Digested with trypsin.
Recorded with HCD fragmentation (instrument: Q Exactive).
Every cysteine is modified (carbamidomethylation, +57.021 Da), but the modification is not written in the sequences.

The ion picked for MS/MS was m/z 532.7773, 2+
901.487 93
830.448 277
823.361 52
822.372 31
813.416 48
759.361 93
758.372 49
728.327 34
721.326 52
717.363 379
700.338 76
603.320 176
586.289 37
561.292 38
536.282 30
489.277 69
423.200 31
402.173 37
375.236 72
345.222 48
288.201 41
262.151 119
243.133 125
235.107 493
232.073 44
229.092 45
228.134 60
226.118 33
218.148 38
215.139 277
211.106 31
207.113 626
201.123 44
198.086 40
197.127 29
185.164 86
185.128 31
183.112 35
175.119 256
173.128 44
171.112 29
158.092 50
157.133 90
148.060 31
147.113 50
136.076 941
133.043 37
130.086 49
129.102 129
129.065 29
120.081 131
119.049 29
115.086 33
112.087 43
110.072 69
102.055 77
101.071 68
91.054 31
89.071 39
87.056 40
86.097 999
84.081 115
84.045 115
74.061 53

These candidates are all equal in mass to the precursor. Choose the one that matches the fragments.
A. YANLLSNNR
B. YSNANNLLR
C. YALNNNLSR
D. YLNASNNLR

The answer is C, YALNNNLSR. Matched b and y ions: 5 for A, 3 for B, 9 for C and 4 for D.

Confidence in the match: firm
Peak identities: 175.119 is y1 | 262.151 is y2 | 375.236 is y3 | 489.277 is y4 | 603.320 is y5 | 717.363 is y6 | 830.448 is y7 | 901.487 is y8 | 235.107 is b2 | 158.092 is y1-NH3 | 586.289 is y5-NH3 | 700.338 is y6-NH3 | 813.416 is y7-NH3 | 207.113 is a2 | 157.133 is internal-AL-CO | 173.128 is internal-LS-CO | 183.112 is internal-LS-H2O | 185.128 is internal-AL | 201.123 is internal-LS | 228.134 is internal-LN | 229.092 is internal-NN | 86.097 is immonium L/I | 87.056 is immonium N | 112.087 is immonium R-NH3 | 136.076 is immonium Y